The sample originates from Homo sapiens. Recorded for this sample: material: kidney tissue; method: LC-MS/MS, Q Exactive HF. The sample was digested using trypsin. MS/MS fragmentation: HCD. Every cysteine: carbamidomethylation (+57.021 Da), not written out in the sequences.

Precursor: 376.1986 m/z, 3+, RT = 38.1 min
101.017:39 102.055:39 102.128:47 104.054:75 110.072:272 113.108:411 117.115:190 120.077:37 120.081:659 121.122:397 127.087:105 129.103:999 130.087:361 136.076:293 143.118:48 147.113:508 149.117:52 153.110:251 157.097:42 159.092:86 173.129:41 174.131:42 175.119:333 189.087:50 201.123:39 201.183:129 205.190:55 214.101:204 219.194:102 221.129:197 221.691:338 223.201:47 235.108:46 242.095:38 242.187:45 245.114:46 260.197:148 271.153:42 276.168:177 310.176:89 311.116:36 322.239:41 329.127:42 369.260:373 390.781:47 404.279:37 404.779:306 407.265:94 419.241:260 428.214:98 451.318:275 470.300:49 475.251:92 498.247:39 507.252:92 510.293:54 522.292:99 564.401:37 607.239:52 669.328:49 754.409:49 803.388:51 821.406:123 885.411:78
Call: LKSEM(+15.99)DFLK
Conf.: secure, 99%
Calculated monoisotopic mass: 1125.5740 Da | Error: -0.0 ppm | Matched intensity: 37% | Source protein: RAB11-binding protein RELCH (RELCH, Q9P260) | Residues: 383-391 | Neutral mass: 1125.574 Da | Residues the ladder does not order: S3-E4
Ions assigned:
101.017 39 n/a
102.055 39 E immonium
102.128 47 n/a
104.054 75 M immonium
110.072 272 n/a
113.108 411 n/a
117.115 190 n/a
120.077 37 n/a
120.081 659 F immonium
121.122 397 n/a
127.087 105 n/a
129.103 999 y1-H2O
130.087 361 y1-NH3
136.076 293 n/a
143.118 48 n/a
147.113 508 y1
149.117 52 n/a
153.110 251 n/a
157.097 42 n/a
159.092 86 n/a
173.129 41 n/a
174.131 42 n/a
175.119 333 n/a
189.087 50 n/a
201.123 39 n/a
201.183 129 n/a
205.190 55 n/a
214.101 204 n/a
219.194 102 n/a
221.129 197 n/a
221.691 338 n/a
223.201 47 n/a
235.108 46 n/a
242.095 38 n/a
242.187 45 b2
245.114 46 n/a
260.197 148 y2
271.153 42 n/a
276.168 177 n/a
310.176 89 n/a
311.116 36 n/a
322.239 41 n/a
329.127 42 n/a
369.260 373 n/a
390.781 47 n/a
404.279 37 n/a
404.779 306 n/a
407.265 94 y3
419.241 260 n/a
428.214 98 n/a
451.318 275 n/a
470.300 49 n/a
475.251 92 y8-CH4SO++
498.247 39 y8-H2O++
507.252 92 y8++
510.293 54 n/a
522.292 99 y4
564.401 37 n/a
607.239 52 n/a
669.328 49 y5
754.409 49 n/a
803.388 51 b7-CH4SO
821.406 123 y7-CH4SO
885.411 78 y7